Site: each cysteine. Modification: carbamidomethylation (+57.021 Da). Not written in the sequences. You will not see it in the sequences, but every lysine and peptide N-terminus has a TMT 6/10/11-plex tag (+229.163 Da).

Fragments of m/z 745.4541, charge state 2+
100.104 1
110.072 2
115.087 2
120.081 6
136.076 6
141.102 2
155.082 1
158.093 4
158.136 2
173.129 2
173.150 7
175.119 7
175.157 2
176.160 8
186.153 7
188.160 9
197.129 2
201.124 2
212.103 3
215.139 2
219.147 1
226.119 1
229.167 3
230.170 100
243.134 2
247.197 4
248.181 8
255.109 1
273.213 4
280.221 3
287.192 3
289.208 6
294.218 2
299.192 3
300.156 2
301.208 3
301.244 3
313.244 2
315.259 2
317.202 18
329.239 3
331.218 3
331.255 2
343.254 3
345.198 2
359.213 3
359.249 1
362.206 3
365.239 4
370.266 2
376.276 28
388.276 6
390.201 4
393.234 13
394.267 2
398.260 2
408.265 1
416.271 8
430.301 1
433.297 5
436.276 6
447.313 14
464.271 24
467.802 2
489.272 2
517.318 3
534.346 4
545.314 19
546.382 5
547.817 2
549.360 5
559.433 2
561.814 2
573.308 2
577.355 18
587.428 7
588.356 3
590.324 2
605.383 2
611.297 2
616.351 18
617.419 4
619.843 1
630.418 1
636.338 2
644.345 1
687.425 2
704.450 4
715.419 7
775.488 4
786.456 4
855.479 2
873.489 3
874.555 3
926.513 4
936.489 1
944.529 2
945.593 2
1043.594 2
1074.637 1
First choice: SVEAVASAVAK [firm, 99%]
Mods: only the fixed ones | Formula: C60[13C]8H118N14[15N]2O20 | Monoisotopic mass: 1488.8917 Da | Precursor error: +1.3 ppm | Backbone bonds with an ion: 10 of 10 | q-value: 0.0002 | From protein: COP9 signalosome complex subunit 4 (EMIHUDRAFT_415737, R1ELX6) | Observed mass: 1488.894 Da | Residues whose order the peaks leave open: none
Labelled peaks: 230.170 = cleaved tag | 289.208 = a1 | 300.156 = internal-VEA | 317.202 = b1 | 359.249 = y1-NH3 | 376.276 = y1 | 388.276 = a2 | 398.260 = b2-H2O | 416.271 = b2 | 447.313 = y2 | 517.318 = a3 | 545.314 = b3 | 546.382 = y3 | 588.356 = a4 | 616.351 = b4 | 617.419 = y4 | 687.425 = y5-NH3 | 704.450 = y5 | 715.419 = b5 | 775.488 = y6 | 786.456 = b6 | 855.479 = b7-H2O | 873.489 = b7 | 874.555 = y7 | 926.513 = b8-H2O | 944.529 = b8 | 945.593 = y8 | 1043.594 = b9 | 1074.637 = y9

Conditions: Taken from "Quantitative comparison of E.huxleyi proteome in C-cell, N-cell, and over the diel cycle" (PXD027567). Taxonomy: Emiliania huxleyi. Protease used: trypsin. Fragmentation by HCD; spectra measured on Q Exactive HF.